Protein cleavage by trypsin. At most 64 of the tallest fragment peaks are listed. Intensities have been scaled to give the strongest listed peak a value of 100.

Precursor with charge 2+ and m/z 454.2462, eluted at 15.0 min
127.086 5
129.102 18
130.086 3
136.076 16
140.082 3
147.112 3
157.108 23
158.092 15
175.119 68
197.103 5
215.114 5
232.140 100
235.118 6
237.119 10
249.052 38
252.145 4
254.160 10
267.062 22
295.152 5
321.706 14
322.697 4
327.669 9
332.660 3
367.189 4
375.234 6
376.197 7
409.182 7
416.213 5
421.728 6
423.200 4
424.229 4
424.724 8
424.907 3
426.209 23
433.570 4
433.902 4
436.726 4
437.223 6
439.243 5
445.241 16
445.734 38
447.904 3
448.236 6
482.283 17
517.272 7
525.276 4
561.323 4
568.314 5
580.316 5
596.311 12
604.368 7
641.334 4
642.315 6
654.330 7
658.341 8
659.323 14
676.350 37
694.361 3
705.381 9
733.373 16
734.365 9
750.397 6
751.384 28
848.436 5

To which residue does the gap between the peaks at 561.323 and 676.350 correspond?
A gap of 115.027 fits aspartate (D), residue mass 115.027.

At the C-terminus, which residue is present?
R, that is, arginine.

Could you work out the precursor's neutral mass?
906.478 Da, i.e. (m/z − 1.00728) × 2.

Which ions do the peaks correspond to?
157.108 y1-H2O, 158.092 y1-NH3, 175.119 y1, 215.114 y2-NH3, 232.140 y2, 235.118 int. PH, 254.160 b2, 327.669 y6++, 367.189 b7++, 376.197 y7++, 423.200 int. HGID, 445.241 parent-H2O++, 445.734 parent-NH3++, 448.236 b4, 517.272 y5, 561.323 b5, 654.330 y6, 658.341 b6-H2O, 659.323 b6-NH3, 676.350 b6, 705.381 a7, 733.373 b7, 751.384 y7

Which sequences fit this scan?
{"RPHGIDGR": "99%"}

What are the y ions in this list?
y1, y2, y5, y6 and y7.

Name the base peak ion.
At m/z 232.140: y2, corresponding to the last 2 residues (GR), charge 1+.